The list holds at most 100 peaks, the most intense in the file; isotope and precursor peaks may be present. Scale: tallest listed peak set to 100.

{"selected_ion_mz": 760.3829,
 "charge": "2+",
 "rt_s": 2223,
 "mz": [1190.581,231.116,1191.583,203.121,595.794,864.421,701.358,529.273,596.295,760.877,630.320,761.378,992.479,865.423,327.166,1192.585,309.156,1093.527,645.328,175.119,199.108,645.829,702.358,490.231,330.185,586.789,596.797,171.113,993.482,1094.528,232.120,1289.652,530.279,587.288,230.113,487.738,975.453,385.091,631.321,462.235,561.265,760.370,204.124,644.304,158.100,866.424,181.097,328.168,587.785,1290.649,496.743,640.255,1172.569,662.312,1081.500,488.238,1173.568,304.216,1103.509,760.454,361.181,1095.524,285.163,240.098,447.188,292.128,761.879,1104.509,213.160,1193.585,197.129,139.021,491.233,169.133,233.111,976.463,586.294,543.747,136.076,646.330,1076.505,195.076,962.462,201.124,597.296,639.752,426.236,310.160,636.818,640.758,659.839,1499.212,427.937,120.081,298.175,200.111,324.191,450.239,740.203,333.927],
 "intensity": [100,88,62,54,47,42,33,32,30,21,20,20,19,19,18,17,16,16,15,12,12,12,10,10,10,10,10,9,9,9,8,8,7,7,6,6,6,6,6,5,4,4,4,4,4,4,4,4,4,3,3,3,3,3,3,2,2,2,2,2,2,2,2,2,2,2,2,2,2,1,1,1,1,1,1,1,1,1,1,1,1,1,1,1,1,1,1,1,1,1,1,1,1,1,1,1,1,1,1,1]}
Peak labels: imm Y (136.076), internal VP-CO (169.133), internal PT-CO (171.113), y1 (175.119), internal PT-H2O (181.097), internal VP (197.129), internal PT (199.108), internal PT 13C (200.111), a2 (203.121), a2 13C (204.124), internal TQ (230.113), b2 (231.116), b2 13C (232.120), internal QY (292.128), internal VPT (298.175), internal PTQ-H2O (309.156), internal PTQ-H2O 13C (310.160), internal PTQ (327.166), internal PTQ 13C (328.168), b3 (330.185), y3 (361.181), internal VPTQ (426.236), y9-H2O^2 (487.738), y9-H2O^2 13C (488.238), internal PTQY (490.231), internal PTQY 13C (491.233), y9^2 (496.743), y5 (529.273), y5 13C (530.279), internal PTQYA (561.265), y11-H2O^2 (586.789), y11-H2O^2 13C (587.288), y11-H2O^2 13C2 (587.785), y11^2 (595.794), y11^2 13C (596.295), y11^2 13C2 (596.797), y11^2 13C3 (597.296), y6 (630.320), y6 13C (631.321), y12-NH3^2 (636.818), y12^2 (645.328), y12^2 13C (645.829), y12^2 13C2 (646.330), internal PTQYAT (662.312), y7 (701.358), y7 13C (702.358), y8 (864.421), y8 13C (865.423), y8 13C2 (866.424), y9-NH3 (975.453), y9-NH3 13C (976.463), y9 (992.479), y9 13C (993.482), y10-NH3 (1076.505), y10 (1093.527), y10 13C (1094.528), y10 13C2 (1095.524), y11-H2O (1172.569), y11-H2O 13C (1173.568), y11 (1190.581), y11 13C (1191.583), y11 13C2 (1192.585), y11 13C3 (1193.585), y12 (1289.652), y12 13C (1290.649)
What it could be:
- MVVPTQYATPAADR - 99%
Molecular formula: C66H106N18O21S; Calculated mass: 1518.7501 Da; Explained intensity: 89%; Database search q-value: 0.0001; Protein: Slr2005 protein (slr2005, P73222); Location: 196-209; Organism: Synechocystis sp.; Precursor neutral mass: 1518.751 Da; Order not shown by the fragments: M1-V2, P10-A11, A12-D13

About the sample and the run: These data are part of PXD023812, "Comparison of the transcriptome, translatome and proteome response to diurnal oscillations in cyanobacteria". The sample comes from Synechocystis sp. PCC 6803 substr. GT-I. Conditions of this sample: strain: PCC 6803 substrain GT-I; material: cells; medium: BG-11; setting: turbidostat photobioreactor, artificial day-night light regime, 7% CO2. The enzyme used for digestion was trypsin. Acquisition: HCD on Q Exactive HF.